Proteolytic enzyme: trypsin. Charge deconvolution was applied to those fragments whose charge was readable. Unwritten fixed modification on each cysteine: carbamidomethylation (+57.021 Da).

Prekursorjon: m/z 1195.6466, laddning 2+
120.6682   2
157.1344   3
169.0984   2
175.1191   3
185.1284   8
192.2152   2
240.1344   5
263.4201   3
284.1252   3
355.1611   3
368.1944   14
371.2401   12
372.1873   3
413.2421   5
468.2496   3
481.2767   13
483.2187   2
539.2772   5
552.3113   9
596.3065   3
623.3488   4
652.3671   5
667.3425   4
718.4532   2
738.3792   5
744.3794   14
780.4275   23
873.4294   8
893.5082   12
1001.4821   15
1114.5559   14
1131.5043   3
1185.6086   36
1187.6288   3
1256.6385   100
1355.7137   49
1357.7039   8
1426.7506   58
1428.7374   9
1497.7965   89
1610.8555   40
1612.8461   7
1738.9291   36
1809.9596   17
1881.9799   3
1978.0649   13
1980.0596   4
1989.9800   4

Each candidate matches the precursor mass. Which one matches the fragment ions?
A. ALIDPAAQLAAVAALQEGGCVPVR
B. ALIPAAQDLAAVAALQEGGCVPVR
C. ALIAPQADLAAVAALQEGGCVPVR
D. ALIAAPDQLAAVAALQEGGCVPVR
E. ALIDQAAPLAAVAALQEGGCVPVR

Answer: A
b and y ions matched to peaks: 20 for A, 15 for B, 15 for C, 17 for D and 17 for E.

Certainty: 0.99
Peak assignments: 175.12 [y1]; 371.24 [y3]; 744.38 [y7]; 873.43 [y8]; 1001.48 [y9]; 1114.56 [y10]; 1185.61 [y11]; 1256.64 [y12]; 1355.71 [y13]; 1426.75 [y14]; 1497.80 [y15]; 1610.86 [y16]; 1738.93 [y17]; 1809.96 [y18]; 1978.06 [y20]; 185.13 [b2]; 413.24 [b4]; 652.37 [b7]; 780.43 [b8]; 893.51 [b9]; 157.13 [a2]; 169.10 [int PA]; 240.13 [int PAA]; 284.13 [int DPA]; 355.16 [int DPAA]; 368.19 [int PAAQ]; 481.28 [int PAAQL]; 552.31 [int PAAQLA]